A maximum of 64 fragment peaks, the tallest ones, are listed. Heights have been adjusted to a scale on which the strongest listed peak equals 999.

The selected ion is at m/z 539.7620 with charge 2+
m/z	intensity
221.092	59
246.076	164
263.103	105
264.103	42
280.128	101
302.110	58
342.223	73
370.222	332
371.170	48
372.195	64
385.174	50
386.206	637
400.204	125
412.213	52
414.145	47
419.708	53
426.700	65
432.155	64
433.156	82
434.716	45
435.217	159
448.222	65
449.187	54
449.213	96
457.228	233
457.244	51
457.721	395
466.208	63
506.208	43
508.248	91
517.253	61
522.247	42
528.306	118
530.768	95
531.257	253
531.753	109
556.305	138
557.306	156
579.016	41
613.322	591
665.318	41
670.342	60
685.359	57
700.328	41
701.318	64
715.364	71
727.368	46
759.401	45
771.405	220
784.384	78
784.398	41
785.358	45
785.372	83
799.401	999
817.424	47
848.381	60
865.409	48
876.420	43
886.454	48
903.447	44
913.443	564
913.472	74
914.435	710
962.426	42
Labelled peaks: 280.128 = y2, 466.208 = y3, 865.409 = y6, 370.222 = b4, 556.305 = b5, 613.322 = b6, 799.401 = b7, 400.204 = b7^2, 913.443 = b8, 457.228 = b8^2, 263.103 = y2-NH3, 449.187 = y3-NH3, 506.208 = y4-NH3, 848.381 = y6-NH3, 448.222 = b8-H2O^2, 342.223 = a4, 528.306 = a5, 771.405 = a7, 530.768 = precursor-H2O^2, 531.257 = precursor-NH3^2
Putative peptide: GGVRWGWNF
Chance of being right: 99%
PTMs: none
Formula: C52H67N15O11
Calculated mass: 1077.5144 Da
Error: -4.6 ppm
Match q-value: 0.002

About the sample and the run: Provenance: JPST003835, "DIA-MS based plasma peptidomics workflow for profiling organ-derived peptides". organism=Mus musculus. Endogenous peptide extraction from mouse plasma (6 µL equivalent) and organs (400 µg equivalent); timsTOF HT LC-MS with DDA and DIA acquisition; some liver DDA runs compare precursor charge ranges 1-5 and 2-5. Conditions of this sample: material: plasma; extract: endogenous peptide extract. Digestion enzyme: none used. What were the spectra measured on? timsTOF HT.